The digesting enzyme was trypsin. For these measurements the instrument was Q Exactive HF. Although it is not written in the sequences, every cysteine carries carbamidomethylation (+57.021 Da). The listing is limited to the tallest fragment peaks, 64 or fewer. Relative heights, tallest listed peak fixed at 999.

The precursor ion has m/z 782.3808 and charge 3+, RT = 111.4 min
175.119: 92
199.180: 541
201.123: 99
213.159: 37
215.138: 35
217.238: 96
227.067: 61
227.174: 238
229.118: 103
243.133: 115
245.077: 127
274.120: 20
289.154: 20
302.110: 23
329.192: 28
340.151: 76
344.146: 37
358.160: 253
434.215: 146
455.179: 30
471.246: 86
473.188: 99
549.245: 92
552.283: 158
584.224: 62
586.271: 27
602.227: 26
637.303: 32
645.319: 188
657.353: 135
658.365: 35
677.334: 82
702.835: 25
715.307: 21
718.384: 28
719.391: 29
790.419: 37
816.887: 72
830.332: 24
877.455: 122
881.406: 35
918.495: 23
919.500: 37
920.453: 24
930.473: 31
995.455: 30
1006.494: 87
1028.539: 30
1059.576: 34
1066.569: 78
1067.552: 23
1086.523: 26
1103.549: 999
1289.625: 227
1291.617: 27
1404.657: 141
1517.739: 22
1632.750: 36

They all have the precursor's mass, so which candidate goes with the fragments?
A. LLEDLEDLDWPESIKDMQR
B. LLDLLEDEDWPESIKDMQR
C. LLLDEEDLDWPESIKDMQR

Candidate A: LLEDLEDLDWPESIKDMQR. Counting the matched b and y ions gives 20 for A, 14 for B and 18 for C.

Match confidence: very high
Peak identities: 175.119: y1 | 199.180: a2 | 201.123: internal SI | 215.138: internal LE-CO | 227.067: internal ED-H2O | 227.174: b2 | 229.118: internal DL | 243.133: internal LE | 245.077: internal ED | 340.151: internal LED-H2O | 344.146: internal DLD | 358.160: internal LED | 434.215: y3 | 471.246: b4 | 473.188: internal DLED | 549.245: y4 | 552.283: y9 2+ | 645.319: y10 2+ | 677.334: y5 | 702.835: y11 2+ | 790.419: y6 | 816.887: y13 2+ | 877.455: y7 | 881.406: y14 2+ | 995.455: y16 2+ | 1006.494: y8 | 1086.523: y9-NH3 | 1103.549: y9 | 1289.625: y10 | 1404.657: y11 | 1517.739: y12 | 1632.750: y13